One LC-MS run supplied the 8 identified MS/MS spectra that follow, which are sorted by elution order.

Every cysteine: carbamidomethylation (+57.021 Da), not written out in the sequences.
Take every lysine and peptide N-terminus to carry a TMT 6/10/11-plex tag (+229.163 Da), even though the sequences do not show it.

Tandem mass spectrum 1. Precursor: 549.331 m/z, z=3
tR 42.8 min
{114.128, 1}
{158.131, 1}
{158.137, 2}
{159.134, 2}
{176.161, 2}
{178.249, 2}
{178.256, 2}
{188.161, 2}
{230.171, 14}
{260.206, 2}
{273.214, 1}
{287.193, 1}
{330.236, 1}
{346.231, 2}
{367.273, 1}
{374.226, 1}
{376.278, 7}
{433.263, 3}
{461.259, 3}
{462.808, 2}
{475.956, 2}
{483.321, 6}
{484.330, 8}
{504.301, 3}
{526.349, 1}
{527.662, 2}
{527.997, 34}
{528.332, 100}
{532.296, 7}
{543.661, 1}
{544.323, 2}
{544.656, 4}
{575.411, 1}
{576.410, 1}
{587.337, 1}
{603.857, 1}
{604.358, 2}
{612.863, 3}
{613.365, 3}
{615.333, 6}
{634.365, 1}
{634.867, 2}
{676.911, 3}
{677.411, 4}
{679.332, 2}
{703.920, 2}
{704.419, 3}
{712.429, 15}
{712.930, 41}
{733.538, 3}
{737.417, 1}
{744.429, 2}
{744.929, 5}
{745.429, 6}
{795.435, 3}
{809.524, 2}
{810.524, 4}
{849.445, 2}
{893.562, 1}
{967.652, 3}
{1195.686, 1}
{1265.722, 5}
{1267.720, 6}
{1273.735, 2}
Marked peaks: 376.278 = y1 +K, 733.538 = y2 +K, 367.273 = y2++, 967.652 = y4 +PH, 484.330 = y4++, 287.193 = b1 +G, 374.226 = b2 +S, 461.259 = b3 +S, 532.296 = b4 +A, 679.332 = b5 +M[Oxidation], 615.333 = b5-CH4SO, 849.445 = b7-CH4SO, 346.231 = a2, 433.263 = a3, 504.301 = a4, 527.997 = precursor-CH4SO+++, 230.171 = whole tag
Top candidate: GSSAM[Oxidation]PHKK
How sure: probable
Next best: none
Intensity explained: 27%

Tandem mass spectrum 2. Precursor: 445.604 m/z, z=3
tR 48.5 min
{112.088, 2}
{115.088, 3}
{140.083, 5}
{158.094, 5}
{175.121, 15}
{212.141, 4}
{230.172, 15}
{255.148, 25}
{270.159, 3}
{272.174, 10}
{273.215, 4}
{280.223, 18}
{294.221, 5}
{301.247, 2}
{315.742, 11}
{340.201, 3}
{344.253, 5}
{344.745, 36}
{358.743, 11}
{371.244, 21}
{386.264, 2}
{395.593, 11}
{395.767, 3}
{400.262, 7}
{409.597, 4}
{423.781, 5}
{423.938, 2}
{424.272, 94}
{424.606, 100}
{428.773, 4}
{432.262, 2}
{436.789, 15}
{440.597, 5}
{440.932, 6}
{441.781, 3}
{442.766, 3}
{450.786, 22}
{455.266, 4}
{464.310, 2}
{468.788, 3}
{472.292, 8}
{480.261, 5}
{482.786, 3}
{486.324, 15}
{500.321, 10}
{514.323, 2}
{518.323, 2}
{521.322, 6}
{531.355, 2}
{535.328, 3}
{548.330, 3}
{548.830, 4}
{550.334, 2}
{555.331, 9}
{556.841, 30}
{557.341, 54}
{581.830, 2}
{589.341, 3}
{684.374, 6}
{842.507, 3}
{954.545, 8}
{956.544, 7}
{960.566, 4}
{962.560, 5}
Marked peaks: 175.121 = y1 +R, 272.174 = y2 +P, 371.244 = y3 +V, 472.292 = y4 +T, 294.221 = b1++ +K, 358.743 = b2++ +E, 432.262 = b3++ +M[Oxidation], 482.786 = b4++ +T, 158.094 = y1-NH3, 255.148 = y2-NH3, 455.266 = y4-NH3, 555.331 = y5-CH4SO, 684.374 = y6-CH4SO, 424.272 = precursor-CH4SO+++, 112.088 = immonium R-NH3, 230.172 = whole tag, 424.606 = precursor-CH4SO+++ isotope
Top candidate: KEM[Oxidation]TVPR
How sure: confident
Next best: none
Intensity explained: 48%

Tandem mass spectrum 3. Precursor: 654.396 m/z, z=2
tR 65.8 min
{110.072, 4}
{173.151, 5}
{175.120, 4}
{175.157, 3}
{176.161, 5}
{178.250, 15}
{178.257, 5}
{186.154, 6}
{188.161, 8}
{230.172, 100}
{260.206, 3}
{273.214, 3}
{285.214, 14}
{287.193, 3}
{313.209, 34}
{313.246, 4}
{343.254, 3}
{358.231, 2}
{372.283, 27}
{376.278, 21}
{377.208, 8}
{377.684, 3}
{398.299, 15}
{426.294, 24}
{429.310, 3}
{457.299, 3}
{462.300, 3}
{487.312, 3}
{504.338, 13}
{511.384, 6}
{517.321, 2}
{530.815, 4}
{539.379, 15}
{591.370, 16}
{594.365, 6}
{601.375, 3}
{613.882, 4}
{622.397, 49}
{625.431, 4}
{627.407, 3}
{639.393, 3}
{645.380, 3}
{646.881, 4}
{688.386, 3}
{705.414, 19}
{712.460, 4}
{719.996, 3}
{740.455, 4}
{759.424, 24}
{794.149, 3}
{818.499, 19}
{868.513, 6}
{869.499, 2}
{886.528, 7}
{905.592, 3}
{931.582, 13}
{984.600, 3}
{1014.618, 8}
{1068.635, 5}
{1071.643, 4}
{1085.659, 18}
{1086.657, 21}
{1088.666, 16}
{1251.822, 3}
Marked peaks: 376.278 = y1 +K, 504.338 = y2 +Q, 591.370 = y3 +S, 705.414 = y4 +N, 818.499 = y5 +L, 931.582 = y6 +I, 377.208 = b1 +M[Oxidation], 487.312 = y2-NH3, 688.386 = y4-NH3, 426.294 = b2-CH4SO, 539.379 = b3-CH4SO, 740.455 = b5-CH4SO, 868.513 = b6-CH4SO, 462.300 = a2, 622.397 = precursor-CH4SO++, 230.172 = whole tag
Top candidate: M[Oxidation]ILNSQK
How sure: confident
Next best: none
Intensity explained: 48%

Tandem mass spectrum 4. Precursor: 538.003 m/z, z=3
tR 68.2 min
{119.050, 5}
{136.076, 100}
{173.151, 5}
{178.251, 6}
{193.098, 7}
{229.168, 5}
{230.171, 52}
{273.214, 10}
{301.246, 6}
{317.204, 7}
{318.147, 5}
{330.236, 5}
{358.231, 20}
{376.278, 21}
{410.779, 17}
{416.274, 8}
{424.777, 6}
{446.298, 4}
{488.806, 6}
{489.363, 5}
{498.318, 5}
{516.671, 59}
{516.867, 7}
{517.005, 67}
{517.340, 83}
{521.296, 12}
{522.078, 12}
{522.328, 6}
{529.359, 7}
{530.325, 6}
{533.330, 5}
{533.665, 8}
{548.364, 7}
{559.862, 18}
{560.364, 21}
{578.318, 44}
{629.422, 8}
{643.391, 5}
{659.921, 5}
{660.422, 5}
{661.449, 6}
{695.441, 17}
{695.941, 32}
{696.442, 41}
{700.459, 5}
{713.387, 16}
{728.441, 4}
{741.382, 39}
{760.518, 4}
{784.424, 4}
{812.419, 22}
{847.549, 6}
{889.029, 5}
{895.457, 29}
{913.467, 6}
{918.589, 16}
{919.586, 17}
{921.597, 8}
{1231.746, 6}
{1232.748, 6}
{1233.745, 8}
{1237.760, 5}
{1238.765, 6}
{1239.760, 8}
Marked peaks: 376.278 = y1 +K, 489.363 = y2 +I, 424.777 = b4++, 919.586 = b5 +A, 488.806 = b6++ +G, 629.422 = y4-CH4SO, 700.459 = y5-CH4SO, 516.671 = precursor-CH4SO+++, 230.171 = whole tag, 517.005 = precursor-CH4SO+++ isotope, 517.340 = precursor-CH4SO+++ 2nd isotope
Top candidate: GKGFAGM[Oxidation]IK
How sure: probable
Next best: none
Intensity explained: 33%

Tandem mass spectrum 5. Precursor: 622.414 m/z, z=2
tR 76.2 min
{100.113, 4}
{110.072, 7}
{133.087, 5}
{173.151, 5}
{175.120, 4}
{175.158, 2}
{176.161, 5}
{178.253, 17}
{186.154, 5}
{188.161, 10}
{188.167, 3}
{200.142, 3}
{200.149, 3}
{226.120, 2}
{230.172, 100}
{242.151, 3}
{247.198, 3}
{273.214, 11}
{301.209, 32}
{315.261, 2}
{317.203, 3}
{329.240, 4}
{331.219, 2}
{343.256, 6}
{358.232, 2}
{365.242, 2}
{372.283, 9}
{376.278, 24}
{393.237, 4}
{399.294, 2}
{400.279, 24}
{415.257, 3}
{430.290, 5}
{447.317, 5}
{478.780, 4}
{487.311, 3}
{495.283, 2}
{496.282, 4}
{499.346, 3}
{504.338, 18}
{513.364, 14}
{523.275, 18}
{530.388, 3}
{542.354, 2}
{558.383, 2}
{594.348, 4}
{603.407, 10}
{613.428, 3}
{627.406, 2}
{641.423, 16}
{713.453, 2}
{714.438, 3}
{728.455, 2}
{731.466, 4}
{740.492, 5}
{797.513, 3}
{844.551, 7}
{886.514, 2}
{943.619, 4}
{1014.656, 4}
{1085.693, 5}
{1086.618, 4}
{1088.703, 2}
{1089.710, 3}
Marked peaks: 376.278 = y1 +K, 447.317 = y2 +A, 504.338 = y3 +G, 603.407 = y4 +V, 731.466 = y5 +Q, 844.551 = y6 +L, 943.619 = y7 +V, 301.209 = b1 +A, 400.279 = b2 +V, 513.364 = b3 +L, 641.423 = b4 +Q, 740.492 = b5 +V, 797.513 = b6 +G, 430.290 = y2-NH3, 487.311 = y3-NH3, 714.438 = y5-NH3, 273.214 = a1, 372.283 = a2, 613.428 = a4, 242.151 = LQ internal, 230.172 = whole tag
Top candidate: AVLQVGAK
How sure: confident
Next best: none
Intensity explained: 63%

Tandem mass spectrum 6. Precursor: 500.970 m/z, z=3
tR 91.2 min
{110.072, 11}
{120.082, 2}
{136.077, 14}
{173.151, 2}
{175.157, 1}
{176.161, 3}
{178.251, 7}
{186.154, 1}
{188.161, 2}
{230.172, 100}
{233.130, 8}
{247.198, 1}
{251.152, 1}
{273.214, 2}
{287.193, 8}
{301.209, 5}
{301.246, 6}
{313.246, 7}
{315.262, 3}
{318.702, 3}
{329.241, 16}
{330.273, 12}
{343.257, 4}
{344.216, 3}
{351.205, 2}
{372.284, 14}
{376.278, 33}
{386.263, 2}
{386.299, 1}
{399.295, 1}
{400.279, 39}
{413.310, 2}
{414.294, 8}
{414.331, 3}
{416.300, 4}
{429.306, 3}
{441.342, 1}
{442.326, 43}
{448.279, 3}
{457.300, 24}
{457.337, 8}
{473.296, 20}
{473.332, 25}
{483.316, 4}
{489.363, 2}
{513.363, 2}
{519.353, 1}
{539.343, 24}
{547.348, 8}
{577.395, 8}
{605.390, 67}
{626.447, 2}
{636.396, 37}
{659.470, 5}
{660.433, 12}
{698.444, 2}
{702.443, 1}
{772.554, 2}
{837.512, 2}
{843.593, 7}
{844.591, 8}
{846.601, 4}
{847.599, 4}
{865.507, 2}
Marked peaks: 376.278 = y1 +K, 539.343 = y2 +Y, 636.396 = y3 +P, 318.702 = y3++, 329.241 = b1 +V, 442.326 = b2 +I, 605.390 = b3 +Y, 702.443 = b4 +P, 865.507 = b5 +Y, 301.246 = a1, 414.331 = a2, 577.395 = a3, 837.512 = a5, 136.077 = immonium Y, 230.172 = whole tag
Top candidate: VIYPYPYK
How sure: confident
Next best: none
Intensity explained: 54%

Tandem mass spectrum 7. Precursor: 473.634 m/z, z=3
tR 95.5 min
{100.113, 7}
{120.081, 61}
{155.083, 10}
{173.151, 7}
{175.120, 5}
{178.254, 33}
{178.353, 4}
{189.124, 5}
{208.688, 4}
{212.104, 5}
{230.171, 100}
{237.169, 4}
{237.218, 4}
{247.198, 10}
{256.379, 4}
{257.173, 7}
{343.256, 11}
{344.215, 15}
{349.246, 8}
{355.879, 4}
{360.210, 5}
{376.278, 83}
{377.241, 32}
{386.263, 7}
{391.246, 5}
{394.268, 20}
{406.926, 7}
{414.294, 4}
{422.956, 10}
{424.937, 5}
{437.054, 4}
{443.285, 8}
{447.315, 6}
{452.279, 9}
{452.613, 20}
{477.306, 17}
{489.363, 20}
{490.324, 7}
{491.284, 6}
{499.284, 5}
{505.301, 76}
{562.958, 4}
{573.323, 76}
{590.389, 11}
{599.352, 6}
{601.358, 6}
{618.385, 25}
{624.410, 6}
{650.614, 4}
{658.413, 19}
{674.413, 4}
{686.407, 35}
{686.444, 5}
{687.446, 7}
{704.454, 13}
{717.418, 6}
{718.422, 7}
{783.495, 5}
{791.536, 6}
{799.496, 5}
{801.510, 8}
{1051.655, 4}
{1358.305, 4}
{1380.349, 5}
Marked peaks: 376.278 = y1 +K, 489.363 = y2 +L, 704.454 = y5 +GGT, 801.510 = y6 +P, 377.241 = b1 +F, 505.301 = b2 +Q, 618.385 = b3 +L, 686.444 = y5-H2O, 344.215 = y5-NH3++, 783.495 = y6-H2O, 601.358 = b3-NH3, 349.246 = a1, 477.306 = a2, 590.389 = a3, 155.083 = PG internal, 212.104 = PGG internal, 120.081 = immonium F, 230.171 = whole tag
Top candidate: FQLPGGTLK
How sure: confident
Next best: none
Intensity explained: 53%

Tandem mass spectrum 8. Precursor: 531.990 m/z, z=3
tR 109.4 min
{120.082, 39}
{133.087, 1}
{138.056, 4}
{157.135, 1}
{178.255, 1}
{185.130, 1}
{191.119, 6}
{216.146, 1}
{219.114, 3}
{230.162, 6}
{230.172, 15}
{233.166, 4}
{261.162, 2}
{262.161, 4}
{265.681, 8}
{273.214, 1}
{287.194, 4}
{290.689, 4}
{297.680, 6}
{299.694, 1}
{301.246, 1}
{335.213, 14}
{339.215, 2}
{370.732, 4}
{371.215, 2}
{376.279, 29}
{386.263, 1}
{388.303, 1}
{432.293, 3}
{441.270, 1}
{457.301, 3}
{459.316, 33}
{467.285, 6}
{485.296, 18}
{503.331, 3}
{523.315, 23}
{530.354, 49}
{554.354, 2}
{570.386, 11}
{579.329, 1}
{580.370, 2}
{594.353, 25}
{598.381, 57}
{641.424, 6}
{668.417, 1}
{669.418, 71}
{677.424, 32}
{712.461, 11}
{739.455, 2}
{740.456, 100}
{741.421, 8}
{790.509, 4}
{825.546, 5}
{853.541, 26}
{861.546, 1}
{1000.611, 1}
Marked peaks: 376.279 = y1 +K, 523.315 = y2 +M[Oxidation], 262.161 = y2++, 594.353 = y3 +A, 297.680 = y3++, 741.421 = y4 +F, 371.215 = y4++, 287.194 = b1 +G, 485.296 = b3 +PT, 598.381 = b4 +L, 669.418 = b5 +A, 740.456 = b6 +A, 853.541 = b7 +L, 1000.611 = b8 +F, 459.316 = y2-CH4SO, 230.162 = y2-CH4SO++, 530.354 = y3-CH4SO, 265.681 = y3-CH4SO++, 677.424 = y4-CH4SO, 339.215 = y4-CH4SO++, 790.509 = y5-CH4SO, 861.546 = y6-CH4SO, 467.285 = b3-H2O, 580.370 = b4-H2O, 457.301 = a3, 570.386 = a4, 641.424 = a5, 712.461 = a6, 825.546 = a7, 157.135 = LA-CO internal, 185.130 = LA internal, 191.119 = FA-CO internal, 219.114 = FA internal, 233.166 = LF-CO internal, 261.162 = LF internal, 120.082 = immonium F, 230.172 = whole tag
Top candidate: GPTLAALFAM[Oxidation]K
How sure: confident
Next best: none
Intensity explained: 93%

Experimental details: Sample from Desulfitobacterium hafniense DCB-2. Recorded for this sample: strain: DCB-2; material: cells; extract: OFF-Gel peptide fraction; fraction: 12. Digestion enzyme: trypsin. MS2 spectra: HCD, acquired on Orbitrap Fusion Lumos.